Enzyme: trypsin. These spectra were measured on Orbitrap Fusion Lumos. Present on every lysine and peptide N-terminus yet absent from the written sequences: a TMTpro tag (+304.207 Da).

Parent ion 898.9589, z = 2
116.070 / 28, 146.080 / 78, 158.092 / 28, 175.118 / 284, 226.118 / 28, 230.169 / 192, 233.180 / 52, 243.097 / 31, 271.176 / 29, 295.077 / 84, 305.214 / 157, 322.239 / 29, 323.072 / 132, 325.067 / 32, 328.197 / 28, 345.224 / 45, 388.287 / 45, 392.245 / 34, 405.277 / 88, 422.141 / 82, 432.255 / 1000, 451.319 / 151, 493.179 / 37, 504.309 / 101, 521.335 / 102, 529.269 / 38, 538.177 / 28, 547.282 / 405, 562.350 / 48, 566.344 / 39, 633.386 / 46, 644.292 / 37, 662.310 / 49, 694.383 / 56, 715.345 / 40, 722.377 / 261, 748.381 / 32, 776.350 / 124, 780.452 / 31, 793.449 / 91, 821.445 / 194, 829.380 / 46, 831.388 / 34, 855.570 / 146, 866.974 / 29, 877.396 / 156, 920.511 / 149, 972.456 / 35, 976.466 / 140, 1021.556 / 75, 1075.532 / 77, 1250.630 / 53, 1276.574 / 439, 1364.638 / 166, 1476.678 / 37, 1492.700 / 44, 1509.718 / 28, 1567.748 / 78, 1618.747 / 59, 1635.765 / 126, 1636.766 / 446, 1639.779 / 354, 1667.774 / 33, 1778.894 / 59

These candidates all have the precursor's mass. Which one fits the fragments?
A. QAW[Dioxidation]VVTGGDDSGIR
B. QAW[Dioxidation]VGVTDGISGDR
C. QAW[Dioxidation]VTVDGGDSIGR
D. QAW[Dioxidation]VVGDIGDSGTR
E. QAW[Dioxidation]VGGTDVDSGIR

A, namely QAW[Dioxidation]VVTGGDDSGIR.

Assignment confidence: 0.90
Peak labels:
* 158.09 = y1-NH3
* 175.12 = y1
* 271.18 = y2-NH3
* 305.21 = whole tag
* 328.20 = y3-NH3
* 345.22 = y3
* 405.28 = a1
* 432.26 = y4
* 504.31 = b2
* 529.27 = y5-H2O
* 547.28 = y5
* 644.29 = y6-H2O
* 662.31 = y6
* 694.38 = a3
* 722.38 = b3
* 776.35 = y8
* 793.45 = a4
* 821.45 = b4
* 877.40 = y9
* 920.51 = b5
* 976.47 = y10
* 1021.56 = b6
* 1075.53 = y11
* 1250.63 = b9
* 1276.57 = y12-NH3
* 1364.64 = y13
* 1509.72 = b12